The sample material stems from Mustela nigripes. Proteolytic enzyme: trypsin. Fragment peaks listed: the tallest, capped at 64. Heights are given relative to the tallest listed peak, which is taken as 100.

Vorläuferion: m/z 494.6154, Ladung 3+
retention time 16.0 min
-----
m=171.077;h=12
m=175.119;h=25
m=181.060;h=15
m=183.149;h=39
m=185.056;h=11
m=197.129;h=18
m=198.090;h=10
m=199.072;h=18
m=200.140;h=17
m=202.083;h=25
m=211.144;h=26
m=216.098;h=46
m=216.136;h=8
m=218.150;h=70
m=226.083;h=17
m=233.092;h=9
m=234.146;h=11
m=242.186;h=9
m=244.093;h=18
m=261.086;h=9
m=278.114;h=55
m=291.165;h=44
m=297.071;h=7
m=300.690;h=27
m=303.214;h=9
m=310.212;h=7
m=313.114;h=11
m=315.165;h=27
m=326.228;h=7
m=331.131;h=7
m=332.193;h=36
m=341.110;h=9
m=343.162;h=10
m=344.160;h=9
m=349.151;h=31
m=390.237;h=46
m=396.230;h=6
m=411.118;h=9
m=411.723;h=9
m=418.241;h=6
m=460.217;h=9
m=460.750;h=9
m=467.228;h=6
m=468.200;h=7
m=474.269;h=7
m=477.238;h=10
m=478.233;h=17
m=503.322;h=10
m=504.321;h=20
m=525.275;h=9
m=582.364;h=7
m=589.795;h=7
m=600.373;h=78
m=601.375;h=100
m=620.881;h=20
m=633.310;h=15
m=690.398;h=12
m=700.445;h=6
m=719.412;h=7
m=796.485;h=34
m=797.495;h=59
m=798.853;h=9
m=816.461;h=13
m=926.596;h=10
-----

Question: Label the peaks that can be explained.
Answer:
216.098 a2
216.136 y2-18
226.083 b2-18
234.146 y2
244.093 b2
291.165 y3
300.690 y6^2+
310.212 internal VPI
313.114 b3-18
315.165 internal SNL
331.131 b3
390.237 y4
503.322 y5
582.364 y6-18
600.373 y6
796.485 y8

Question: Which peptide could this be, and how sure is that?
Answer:
1) NESNLKPVPIVGSK: firm, 99%

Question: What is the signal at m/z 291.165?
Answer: The m/z 291.165 peak is y3, meaning the last 3 residues (GSK), charge 1+.

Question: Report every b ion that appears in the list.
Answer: b2 and b3.

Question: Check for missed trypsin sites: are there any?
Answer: No missed cleavages.